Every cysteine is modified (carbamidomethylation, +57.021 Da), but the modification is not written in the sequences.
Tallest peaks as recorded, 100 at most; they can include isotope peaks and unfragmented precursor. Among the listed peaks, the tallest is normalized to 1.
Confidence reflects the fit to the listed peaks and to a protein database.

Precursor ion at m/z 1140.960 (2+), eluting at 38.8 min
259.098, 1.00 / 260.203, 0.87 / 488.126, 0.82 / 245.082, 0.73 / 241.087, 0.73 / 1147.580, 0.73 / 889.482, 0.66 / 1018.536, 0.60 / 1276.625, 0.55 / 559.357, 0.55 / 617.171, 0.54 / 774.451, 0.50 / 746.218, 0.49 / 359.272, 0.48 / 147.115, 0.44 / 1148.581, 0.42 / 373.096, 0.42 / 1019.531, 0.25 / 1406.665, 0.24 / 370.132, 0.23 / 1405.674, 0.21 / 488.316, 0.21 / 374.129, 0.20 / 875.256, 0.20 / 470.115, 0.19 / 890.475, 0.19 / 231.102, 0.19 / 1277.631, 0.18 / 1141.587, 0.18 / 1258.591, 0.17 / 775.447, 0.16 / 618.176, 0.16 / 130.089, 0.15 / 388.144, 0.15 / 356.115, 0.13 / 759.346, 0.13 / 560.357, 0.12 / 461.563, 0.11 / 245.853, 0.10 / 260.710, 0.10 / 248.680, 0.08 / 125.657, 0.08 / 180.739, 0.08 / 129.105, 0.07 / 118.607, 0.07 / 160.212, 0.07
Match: EEDDEEEEEEEDSQAEVLK (60%); alternatively something unlisted (40%)
Fragment assignments:
359.272  y3
147.115  y1
488.316  y4
231.102  a2
1258.591  y11-H2O
130.089  y1-NH3
356.115  b3-H2O

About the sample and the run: Sample source (organism): Homo sapiens. Fragmentation was carried out by HCD.